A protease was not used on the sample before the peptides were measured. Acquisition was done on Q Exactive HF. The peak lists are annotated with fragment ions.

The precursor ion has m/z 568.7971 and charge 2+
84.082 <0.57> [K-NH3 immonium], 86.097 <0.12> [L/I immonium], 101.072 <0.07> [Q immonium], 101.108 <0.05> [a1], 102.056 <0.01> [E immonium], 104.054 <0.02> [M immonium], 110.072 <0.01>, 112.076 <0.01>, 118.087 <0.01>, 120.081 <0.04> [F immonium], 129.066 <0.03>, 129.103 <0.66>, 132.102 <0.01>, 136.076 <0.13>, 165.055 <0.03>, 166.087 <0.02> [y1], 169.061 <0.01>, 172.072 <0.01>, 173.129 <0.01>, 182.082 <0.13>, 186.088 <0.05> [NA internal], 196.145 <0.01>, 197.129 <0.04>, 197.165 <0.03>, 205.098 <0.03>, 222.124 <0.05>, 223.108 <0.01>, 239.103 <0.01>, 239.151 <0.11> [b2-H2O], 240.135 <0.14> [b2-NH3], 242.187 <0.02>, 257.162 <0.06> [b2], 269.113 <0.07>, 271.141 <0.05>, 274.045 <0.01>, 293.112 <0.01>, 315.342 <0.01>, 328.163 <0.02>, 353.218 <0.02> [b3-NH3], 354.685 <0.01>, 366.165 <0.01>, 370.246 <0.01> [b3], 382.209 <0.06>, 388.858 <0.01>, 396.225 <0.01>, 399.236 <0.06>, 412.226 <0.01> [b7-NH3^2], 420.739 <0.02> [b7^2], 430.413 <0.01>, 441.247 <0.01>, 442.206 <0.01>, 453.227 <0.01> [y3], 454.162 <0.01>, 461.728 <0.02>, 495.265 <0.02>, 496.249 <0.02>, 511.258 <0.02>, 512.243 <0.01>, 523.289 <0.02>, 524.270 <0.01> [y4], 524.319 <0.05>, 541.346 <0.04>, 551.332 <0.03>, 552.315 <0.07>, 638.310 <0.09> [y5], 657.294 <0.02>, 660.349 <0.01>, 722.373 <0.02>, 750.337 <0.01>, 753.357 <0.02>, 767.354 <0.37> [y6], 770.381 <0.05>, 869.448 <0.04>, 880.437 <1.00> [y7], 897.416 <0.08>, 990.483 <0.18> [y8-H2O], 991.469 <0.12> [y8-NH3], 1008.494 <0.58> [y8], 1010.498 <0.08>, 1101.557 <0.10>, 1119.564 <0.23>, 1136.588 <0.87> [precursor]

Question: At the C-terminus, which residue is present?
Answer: Phenylalanine [F].

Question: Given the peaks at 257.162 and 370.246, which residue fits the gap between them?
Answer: Here the gap is 113.084, a match for leucine or isoleucine (L/I) with its residue mass of 113.084.

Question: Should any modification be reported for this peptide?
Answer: No.

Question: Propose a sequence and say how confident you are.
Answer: KQIENARMF
Match confidence: high

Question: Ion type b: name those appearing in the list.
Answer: b2, b3 and b7.

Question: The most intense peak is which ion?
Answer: What appears at m/z 880.437 is y7, namely the last 7 residues (IENARMF), charge 1+.